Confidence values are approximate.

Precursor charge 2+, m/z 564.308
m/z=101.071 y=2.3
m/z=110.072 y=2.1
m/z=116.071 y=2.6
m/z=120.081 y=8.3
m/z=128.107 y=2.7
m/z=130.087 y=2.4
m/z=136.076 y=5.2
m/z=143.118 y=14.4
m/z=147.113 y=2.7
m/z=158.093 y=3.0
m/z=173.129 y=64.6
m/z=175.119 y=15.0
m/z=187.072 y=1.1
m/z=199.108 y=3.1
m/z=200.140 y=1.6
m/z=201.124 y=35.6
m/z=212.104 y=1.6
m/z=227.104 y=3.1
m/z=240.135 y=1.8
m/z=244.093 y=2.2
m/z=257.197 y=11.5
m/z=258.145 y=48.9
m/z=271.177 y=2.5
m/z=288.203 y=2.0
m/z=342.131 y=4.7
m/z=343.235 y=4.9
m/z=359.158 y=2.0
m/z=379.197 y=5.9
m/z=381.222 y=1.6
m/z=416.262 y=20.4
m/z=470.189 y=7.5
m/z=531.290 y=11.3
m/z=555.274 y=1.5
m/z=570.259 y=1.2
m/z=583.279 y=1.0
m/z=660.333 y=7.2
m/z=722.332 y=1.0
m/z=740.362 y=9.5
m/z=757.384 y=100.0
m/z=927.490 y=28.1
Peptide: SIGIPEDQLR 0.99
Elemental formula: C48H82N14O17
Monoisotopic mass: 1126.5982 Da
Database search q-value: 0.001
Source protein: Class II fructose-1,6-bisphosphate aldolase (fba, A0A0B7GVL6)
Protein positions: 257-266
Precursor neutral mass: 1126.601 Da
Specificity: one end was not made by the enzyme
Residues whose order the peaks leave open: S1-I2
Marked peaks:
101.071 → Q immonium
158.093 → y1-NH3
173.129 → a2
175.119 → y1
199.108 → int. PE-CO
201.124 → b2
227.104 → int. PE
240.135 → b3-H2O
244.093 → int. DQ
258.145 → b3
271.177 → y2-NH3
288.203 → y2
342.131 → int. PED
379.197 → y6 2+
416.262 → y3
470.189 → int. PEDQ
531.290 → y4
660.333 → y5
740.362 → y6-NH3
757.384 → y6
927.490 → y8

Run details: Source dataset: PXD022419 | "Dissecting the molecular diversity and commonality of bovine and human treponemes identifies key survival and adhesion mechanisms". Experimental condition: material: cell pellet. Protease for the digest: trypsin. Tandem mass spectra were obtained on Q Exactive.